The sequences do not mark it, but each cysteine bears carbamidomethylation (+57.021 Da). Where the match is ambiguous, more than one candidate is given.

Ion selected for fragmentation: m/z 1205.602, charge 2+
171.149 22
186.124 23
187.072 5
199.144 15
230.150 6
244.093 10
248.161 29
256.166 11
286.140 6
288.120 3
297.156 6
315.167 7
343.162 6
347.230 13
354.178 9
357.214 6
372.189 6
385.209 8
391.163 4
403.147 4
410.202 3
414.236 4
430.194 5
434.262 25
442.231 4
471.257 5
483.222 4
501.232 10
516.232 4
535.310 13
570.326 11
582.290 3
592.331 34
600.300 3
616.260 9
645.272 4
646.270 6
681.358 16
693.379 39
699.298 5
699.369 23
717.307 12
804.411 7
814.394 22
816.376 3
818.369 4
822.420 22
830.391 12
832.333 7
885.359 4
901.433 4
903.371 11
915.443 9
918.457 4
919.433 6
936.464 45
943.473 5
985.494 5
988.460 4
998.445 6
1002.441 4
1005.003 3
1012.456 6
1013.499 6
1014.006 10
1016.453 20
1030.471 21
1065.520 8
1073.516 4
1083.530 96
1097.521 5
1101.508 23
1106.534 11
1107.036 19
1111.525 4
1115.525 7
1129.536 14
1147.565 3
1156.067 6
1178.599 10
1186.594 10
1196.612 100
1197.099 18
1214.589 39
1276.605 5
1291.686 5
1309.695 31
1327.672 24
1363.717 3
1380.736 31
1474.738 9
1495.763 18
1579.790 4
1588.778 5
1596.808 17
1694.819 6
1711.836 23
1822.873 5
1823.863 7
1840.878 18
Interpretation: VVGEGKEDTDAIIFNETGTSVTK, near certain, 99%
Modifications: none; Explained intensity: 85%; Protein match: Hypothetical lipoprotein (Fjoh_2499, A5FGZ0)
Annotation: 171.15: a2 | 186.12: internal GK | 187.07: internal GE | 199.14: b2 | 230.15: y2-H2O | 244.09: internal NE | 248.16: y2 | 256.17: b3 | 286.14: internal VGE | 288.12: internal TDA | 297.16: internal EGK-H2O | 315.17: internal EGK | 343.16: internal VGEG | 347.23: y3 | 357.21: a4 | 372.19: internal GEGK | 385.21: b4 | 391.16: internal FNE | 403.15: internal DTDA | 414.24: a5 | 430.19: internal GKED | 434.26: y4 | 442.23: b5 | 535.31: y5 | 570.33: b6 | 592.33: y6 | 681.36: b7-H2O | 693.38: y7 | 699.37: b7 | 804.41: y8-H2O | 814.39: b8 | 822.42: y8 | 901.43: b17-NH3++ | 915.44: b9 | 918.46: y9-H2O | 919.43: y9-NH3 | 936.46: y9 | 1012.46: b10-H2O | 1013.50: y19++ | 1014.01: y19++ isotope | 1030.47: b10 | 1065.52: y10-H2O | 1073.52: b21-NH3++ | 1083.53: y10 | 1097.52: y21-H2O++ | 1101.51: b11 | 1106.53: y21++ | 1107.04: y21++ isotope | 1147.57: y22-NH3++ | 1156.07: y22++ | 1178.60: y11-H2O | 1186.59: a12 | 1196.61: y11 | 1197.10: p-NH3++ | 1214.59: b12 | 1291.69: y12-H2O | 1309.70: y12 | 1327.67: b13 | 1363.72: y13-NH3 | 1380.74: y13 | 1474.74: b14 | 1495.76: y14 | 1579.79: y15-NH3 | 1588.78: b15 | 1596.81: y15 | 1694.82: y16-NH3 | 1711.84: y16 | 1822.87: y17-H2O | 1823.86: y17-NH3 | 1840.88: y17

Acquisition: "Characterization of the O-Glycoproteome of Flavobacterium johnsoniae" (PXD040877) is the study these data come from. The sample derives from Flavobacterium johnsoniae UW101. The sample: strain: UW101; extract: SDS-PAGE gel bands, trypsin digest. The digesting enzyme was trypsin. The peptides were measured on Orbitrap Fusion Lumos.